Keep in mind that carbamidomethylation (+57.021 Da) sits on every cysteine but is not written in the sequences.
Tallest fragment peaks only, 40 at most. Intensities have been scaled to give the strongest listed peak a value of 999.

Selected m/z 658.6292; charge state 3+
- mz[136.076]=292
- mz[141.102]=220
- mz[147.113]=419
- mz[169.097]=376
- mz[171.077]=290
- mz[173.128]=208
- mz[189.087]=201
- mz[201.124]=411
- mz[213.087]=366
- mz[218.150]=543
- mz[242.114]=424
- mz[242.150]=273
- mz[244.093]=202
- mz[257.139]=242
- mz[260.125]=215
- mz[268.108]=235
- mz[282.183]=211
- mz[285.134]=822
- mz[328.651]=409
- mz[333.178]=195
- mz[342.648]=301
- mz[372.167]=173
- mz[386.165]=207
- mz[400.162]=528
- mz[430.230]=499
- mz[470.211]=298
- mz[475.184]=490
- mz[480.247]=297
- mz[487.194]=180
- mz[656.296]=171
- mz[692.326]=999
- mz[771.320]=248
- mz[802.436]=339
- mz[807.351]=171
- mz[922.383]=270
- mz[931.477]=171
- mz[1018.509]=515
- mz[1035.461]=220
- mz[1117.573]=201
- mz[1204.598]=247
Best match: FHDFHSPALDDPDFDAK
Confidence in the match: 99%
Also possible: n/a
Modifications: none
Chemical formula: C90H120N22O29
Calculated monoisotopic mass: 1972.8592 Da
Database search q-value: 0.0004
Measured neutral mass: 1972.866 Da
Order not fixed by the main ion series: F1-H2, F4-H5, P7-A8, P12-D13
Labelled peaks:
- y1, 147.113
- y2, 218.150
- y3, 333.178
- y4, 480.247
- y6, 692.326
- y7, 807.351
- y8, 922.383
- y9, 1035.461
- b2, 285.134
- b3, 400.162
- b5++, 342.648
- b6, 771.320
- b6++, 386.165
- b8++, 470.211
- y2-NH3, 201.124
- a2, 257.139
- a3, 372.167
- internal PA-CO, 141.102
- internal PA, 169.097
- internal DP, 213.087
- internal PAL, 282.183
- internal DPDF, 475.184
- internal DFHS, 487.194

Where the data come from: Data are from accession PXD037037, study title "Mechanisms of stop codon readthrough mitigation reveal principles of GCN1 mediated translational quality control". Species in the dataset: Caenorhabditis elegans and Homo sapiens. The sample was digested using trypsin. The measurements used Q Exactive HF as the mass spectrometer and HCD for fragmentation.